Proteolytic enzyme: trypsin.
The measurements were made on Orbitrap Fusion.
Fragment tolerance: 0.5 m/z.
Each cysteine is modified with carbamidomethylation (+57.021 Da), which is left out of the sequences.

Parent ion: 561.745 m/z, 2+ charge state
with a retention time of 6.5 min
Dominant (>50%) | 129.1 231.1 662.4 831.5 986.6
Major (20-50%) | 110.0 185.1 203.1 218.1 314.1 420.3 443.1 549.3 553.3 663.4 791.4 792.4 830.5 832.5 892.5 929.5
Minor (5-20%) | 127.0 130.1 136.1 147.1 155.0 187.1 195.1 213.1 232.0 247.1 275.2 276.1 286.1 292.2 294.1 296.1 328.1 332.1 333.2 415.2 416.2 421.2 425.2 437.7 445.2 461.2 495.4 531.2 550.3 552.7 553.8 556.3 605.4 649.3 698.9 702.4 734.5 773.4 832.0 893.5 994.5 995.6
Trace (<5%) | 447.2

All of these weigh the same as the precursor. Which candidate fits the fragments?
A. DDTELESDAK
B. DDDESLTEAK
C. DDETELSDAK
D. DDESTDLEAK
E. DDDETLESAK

A, i.e. DDTELESDAK. Matched b and y fragment ions: 12 for A, 4 for B, 9 for C, 6 for D and 4 for E.

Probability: 99%
Fragment ions: y1 at 147.1 | y2 at 218.1 | y3 at 333.2 | y4 at 420.3 | y5 at 549.3 | y5(2+) at 275.2 | y6 at 662.4 | y7 at 791.4 | y8 at 892.5 | b2 at 231.1 | b3 at 332.1 | b4 at 461.2 | y1-18 at 129.1 | y7-18 at 773.4 | y8-18(2+) at 437.7 | y9-18(2+) at 495.4 | b2-18 at 213.1 | b3-18 at 314.1 | b4-18 at 443.1 | b5-18 at 556.3 | a2 at 203.1 | precursor-18(2+) at 552.7 | y4 13C at 421.2 | y5 13C at 550.3 | y6 13C at 663.4 | y7 13C at 792.4 | y8 13C at 893.5